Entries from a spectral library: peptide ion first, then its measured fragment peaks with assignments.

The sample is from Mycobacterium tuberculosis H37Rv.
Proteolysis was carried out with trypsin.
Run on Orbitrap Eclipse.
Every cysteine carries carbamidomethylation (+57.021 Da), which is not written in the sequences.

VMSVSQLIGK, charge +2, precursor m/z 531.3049
110.071 14
120.081 66
129.102 23 y1-H2O
130.086 11 y1-NH3
136.076 29
141.103 12
147.113 14 y1
147.657 18
155.118 83
157.133 11
169.097 15
169.133 11
173.128 15
175.119 63
183.113 10
183.150 16
185.092 23
185.165 17
187.071 10
187.145 16
199.108 12
200.104 14
201.123 22
203.121 74 a2
204.134 18 y2
213.087 56
219.150 18
231.116 12 b2
240.134 13
262.151 16
288.203 14
300.138 12 b3-H2O
317.218 16 y3
326.172 28
329.185 15
330.192 16
337.186 10
393.224 17
429.728 11
430.304 16 y4
474.745 73
487.298 17
496.278 12
497.272 14
515.284 12
522.273 22
616.343 14
623.317 81
632.354 25
645.394 40 y6
715.447 20
736.401 67
744.459 15 y7
761.396 18
763.418 44
816.494 15
831.497 98 y8
851.428 100
858.448 35
860.499 13
862.481 16
948.480 43
949.497 34
962.534 18 y9
Posterior probability: 0.99